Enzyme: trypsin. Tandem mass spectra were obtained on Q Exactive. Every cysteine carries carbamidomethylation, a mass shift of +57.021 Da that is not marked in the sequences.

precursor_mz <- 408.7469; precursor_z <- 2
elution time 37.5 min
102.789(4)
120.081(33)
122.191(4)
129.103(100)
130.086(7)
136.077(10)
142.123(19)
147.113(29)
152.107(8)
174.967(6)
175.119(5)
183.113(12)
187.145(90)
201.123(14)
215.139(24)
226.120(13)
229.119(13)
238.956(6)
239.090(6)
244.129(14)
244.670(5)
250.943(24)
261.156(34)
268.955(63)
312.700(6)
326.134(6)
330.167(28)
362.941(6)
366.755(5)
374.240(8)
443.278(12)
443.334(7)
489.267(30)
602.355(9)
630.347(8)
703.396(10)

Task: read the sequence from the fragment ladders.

A neutral mass of 815.479 Da follows from the precursor at m/z 408.7469 with charge 2+.

y series from the C-terminal end, starting value H2O + H+ (19.018):
y1 147.113: +128.095 = K
y2 261.156: +114.043 = N
y3 374.240: +113.084 = L/I
y4 489.267: +115.027 = D
y5 602.355: +113.088 = L/I
y6 703.396: +101.041 = T
Remainder from the last y ion to MH+: 113.09 = L/I

The match is ITIDLNK (calculated mass 815.475 Da). The steps do not tell L from I, so the letters chosen there are not shown by the ladders.

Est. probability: 0.99
Peak identities:
129.103 → y1-H2O
130.086 → y1-NH3
147.113 → y1
187.145 → a2
215.139 → b2
244.129 → y2-NH3
261.156 → y2
330.167 → int. TID
374.240 → y3
489.267 → y4
602.355 → y5
703.396 → y6